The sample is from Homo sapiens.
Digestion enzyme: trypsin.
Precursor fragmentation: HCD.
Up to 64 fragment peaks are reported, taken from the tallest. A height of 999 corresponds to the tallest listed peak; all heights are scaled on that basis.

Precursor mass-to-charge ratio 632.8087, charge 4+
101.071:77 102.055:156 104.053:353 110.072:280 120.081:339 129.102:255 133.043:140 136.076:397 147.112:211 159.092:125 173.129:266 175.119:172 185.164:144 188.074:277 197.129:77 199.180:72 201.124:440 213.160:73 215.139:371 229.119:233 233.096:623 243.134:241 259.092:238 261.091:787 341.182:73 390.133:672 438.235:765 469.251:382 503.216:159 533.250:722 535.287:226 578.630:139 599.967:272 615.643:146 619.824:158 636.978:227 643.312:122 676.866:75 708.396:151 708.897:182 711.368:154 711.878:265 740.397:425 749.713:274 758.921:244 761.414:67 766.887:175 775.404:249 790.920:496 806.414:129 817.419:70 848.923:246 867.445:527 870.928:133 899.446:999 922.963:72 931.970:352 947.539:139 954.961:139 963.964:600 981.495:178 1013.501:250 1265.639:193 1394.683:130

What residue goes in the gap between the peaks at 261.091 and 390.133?
Gap of 129.042 observed, consistent with residue mass 129.043 for glutamate (E).

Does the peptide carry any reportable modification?
Yep: carbamidomethylation on C8 and oxidation on M20.

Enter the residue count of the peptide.
Peptide length = 22 residues.

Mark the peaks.
imm(E) 102.06
imm(M) 104.05
imm(H) 110.07
imm(C(cam)) 133.04
y1 175.12
int IV-28 185.16
int VE-28 201.12
int IV 213.16
int EI-28 215.14
int VE 229.12
a2 233.10
int EI 243.13
int EE 259.09
b2 261.09
b3 390.13
y4-64 469.25
b4 503.22
y4 533.25
y16^3 599.97
y10^2 619.82
y13-64^2 708.40
y13-64^2+i 708.90
y12^2 711.88
y13^2 740.40
y14-64^2 758.92
y14^2 790.92
y16-64^2 867.45
y15^2 870.93
y16^2 899.45
b17-18^2 931.97
y17-18^2 954.96
y17^2 963.96
y18^2 1013.50

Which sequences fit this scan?
MEEIVEGC[+57.0215]TGALHILARDPM[+15.9949]NR, probability 99%

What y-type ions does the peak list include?
y1, y4, y10, y12, y13, y14, y15, y16, y17 and y18.

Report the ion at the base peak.
The ion y16^2 accounts for m/z 899.446: the last 16 residues (GCTGALHILARDPMNR), charge 2+.

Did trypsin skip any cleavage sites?
1 altogether: after R17.